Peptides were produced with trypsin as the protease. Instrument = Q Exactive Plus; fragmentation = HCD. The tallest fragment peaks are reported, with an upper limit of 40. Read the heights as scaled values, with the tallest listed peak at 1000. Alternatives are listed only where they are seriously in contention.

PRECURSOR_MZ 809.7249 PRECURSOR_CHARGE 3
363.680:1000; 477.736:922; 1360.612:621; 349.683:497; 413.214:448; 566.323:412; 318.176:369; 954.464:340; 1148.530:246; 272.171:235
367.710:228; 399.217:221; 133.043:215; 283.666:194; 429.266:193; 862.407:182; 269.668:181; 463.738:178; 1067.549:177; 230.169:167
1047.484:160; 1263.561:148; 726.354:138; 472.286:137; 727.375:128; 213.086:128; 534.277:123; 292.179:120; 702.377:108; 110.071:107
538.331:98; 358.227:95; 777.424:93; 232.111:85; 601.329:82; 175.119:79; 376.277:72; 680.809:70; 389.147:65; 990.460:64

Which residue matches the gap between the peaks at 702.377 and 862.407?
Observed 160.030, residue mass 160.031, matched to cysteine (C) with carbamidomethylation.

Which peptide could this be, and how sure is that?
(tmt)-QAHC(cam)VELPDTGQC(cam)TESIPR
Est. probability: 99%

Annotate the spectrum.
363.680  b4 2+
477.736  b6 2+
1360.612  y12
413.214  b5 2+
566.323  b3
954.464  b6
1148.530  y10
272.171  y2
133.043  imm. C(cam)
283.666  b3 2+
429.266  b2
862.407  y7
1067.549  b7
230.169  whole tag
1047.484  y9
1263.561  y11
726.354  b4
472.286  y4
213.086  int PD
534.277  b7 2+
702.377  y6
110.071  imm. H
538.331  a3
358.227  b1
601.329  y5
175.119  y1
680.809  y12 2+
389.147  int C(cam)VE
990.460  y8

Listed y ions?
y1, y2, y4, y5, y6, y7, y8, y9, y10, y11 and y12.

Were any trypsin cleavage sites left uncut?
The peptide contains none.